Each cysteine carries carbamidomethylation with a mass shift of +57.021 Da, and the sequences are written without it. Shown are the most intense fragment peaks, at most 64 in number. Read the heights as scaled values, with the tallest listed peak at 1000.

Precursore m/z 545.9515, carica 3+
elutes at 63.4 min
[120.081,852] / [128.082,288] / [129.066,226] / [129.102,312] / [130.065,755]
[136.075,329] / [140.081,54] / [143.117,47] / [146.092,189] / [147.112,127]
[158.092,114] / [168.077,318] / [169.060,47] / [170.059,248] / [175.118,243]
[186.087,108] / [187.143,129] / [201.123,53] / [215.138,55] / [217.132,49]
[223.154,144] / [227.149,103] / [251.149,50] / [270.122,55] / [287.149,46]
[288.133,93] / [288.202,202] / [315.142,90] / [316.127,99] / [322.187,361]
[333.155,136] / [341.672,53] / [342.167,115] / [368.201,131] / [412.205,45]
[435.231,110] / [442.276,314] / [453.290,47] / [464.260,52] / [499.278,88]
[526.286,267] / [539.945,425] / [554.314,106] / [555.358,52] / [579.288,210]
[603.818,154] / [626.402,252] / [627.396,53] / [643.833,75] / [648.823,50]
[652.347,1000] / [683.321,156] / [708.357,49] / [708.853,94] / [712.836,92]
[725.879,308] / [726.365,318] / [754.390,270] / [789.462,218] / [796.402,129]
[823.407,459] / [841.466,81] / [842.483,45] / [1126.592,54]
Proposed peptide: QGFPNRIPFQEFR - 0.99
Modifications: none
Formula: C76H110N22O19
Intensity explained: 51%
Cleavages seen: 8 of 12
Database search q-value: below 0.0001
Neutral mass: 1634.833 Da
Residues the ladder does not order: N5-I7, P8-F9, Q10-E11
Fragment annotation:
* 652.347 = y(10)++
* 120.081 = F immonium
* 823.407 = y(6)
* 539.945 = precursor-H2O+++
* 322.187 = y(2)
* 168.077 = b(2)-H2O
* 725.879 = y(11)++
* 754.390 = y(12)++
* 175.118 = y(1)
* 579.288 = y(4)
* 683.321 = b(6)-NH3
* 603.818 = y(9)++
* 333.155 = b(3)
* 368.201 = int(PNR)
* 796.402 = b(7)-NH3
* 342.167 = b(6)-NH3++
* 158.092 = a(2)
* 435.231 = y(10)+++
* 186.087 = b(2)
* 316.127 = b(3)-NH3
* 315.142 = b(3)-H2O
* 643.833 = y(10)-NH3++
* 341.672 = b(6)-H2O++
* 648.823 = b(11)-H2O++
* 169.060 = b(2)-NH3
* 412.205 = y(6)++

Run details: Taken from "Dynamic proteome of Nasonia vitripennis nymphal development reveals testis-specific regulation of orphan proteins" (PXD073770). Source organism: Nasonia vitripennis. Digest: trypsin. Acquisition was done on Q Exactive HF.